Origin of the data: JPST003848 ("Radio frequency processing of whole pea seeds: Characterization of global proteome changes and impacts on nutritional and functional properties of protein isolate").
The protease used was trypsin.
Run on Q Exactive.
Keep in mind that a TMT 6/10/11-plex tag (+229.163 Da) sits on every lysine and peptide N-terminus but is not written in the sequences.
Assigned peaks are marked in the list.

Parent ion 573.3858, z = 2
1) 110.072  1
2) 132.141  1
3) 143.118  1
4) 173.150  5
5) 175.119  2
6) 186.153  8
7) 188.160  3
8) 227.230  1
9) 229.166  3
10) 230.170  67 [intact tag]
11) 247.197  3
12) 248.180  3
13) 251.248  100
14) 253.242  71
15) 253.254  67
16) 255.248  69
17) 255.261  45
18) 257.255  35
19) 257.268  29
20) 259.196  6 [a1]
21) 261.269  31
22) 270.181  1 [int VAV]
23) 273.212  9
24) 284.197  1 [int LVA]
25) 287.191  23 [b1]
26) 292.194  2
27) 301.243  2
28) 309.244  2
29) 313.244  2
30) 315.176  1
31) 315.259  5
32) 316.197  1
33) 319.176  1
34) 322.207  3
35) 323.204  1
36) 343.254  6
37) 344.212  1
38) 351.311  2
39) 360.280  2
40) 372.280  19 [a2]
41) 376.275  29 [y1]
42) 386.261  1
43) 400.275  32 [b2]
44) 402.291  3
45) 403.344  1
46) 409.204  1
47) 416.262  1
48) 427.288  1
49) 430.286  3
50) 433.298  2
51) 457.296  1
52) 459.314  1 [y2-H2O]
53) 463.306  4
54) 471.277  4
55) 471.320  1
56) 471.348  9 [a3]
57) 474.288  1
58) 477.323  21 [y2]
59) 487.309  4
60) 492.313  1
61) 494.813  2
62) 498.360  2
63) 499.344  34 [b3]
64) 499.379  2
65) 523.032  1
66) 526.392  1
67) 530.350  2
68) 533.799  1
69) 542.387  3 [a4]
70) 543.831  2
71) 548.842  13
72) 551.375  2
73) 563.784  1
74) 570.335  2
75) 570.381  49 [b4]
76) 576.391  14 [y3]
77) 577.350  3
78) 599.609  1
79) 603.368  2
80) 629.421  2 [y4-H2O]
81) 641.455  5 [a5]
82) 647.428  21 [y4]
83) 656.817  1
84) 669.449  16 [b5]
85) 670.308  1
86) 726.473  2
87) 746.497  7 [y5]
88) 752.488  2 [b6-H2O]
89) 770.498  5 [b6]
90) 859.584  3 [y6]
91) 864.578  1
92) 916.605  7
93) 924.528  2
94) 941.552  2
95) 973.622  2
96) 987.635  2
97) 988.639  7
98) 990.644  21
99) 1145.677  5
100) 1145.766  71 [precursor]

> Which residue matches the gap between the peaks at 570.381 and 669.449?
That is a gap of 99.068, so it matches valine (V) (residue mass 99.068).

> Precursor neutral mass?
Taking the proton mass 1.00728 off the m/z and then multiplying by 2 gives 1144.757 Da.

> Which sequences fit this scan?
GLVAVTK
Probability correct: 0.99
Alternatives: none close

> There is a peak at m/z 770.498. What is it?
The ion observed at m/z 770.498 is b6. It represents the first 6 residues (GLVAVT), charge 1+.

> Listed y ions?
y1, y2, y3, y4, y5 and y6.